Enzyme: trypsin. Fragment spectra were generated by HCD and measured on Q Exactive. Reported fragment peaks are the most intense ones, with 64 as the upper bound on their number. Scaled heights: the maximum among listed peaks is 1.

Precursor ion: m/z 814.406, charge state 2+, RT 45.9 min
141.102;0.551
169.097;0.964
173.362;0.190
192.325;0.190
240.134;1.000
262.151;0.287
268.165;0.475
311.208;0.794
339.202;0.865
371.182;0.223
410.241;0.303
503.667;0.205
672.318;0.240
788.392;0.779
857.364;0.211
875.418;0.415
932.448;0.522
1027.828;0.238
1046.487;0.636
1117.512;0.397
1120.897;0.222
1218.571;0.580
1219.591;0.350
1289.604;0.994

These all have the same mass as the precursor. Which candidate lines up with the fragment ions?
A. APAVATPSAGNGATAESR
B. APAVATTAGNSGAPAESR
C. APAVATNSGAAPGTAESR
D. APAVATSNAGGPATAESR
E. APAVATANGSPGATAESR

Answer: E, APAVATANGSPGATAESR. Matching the b and y ions to the spectrum gives 8 for A, 8 for B, 9 for C, 9 for D and 12 for E.

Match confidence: very high, 99%
Labelled peaks:
a2	141.10
b2	169.10
b3	240.13
y2	262.15
int. PAV	268.17
a4	311.21
b4	339.20
b5	410.24
y8	788.39
y9	875.42
y10	932.45
y11	1046.49
y12	1117.51
y13	1218.57
b15-18	1219.59
y14	1289.60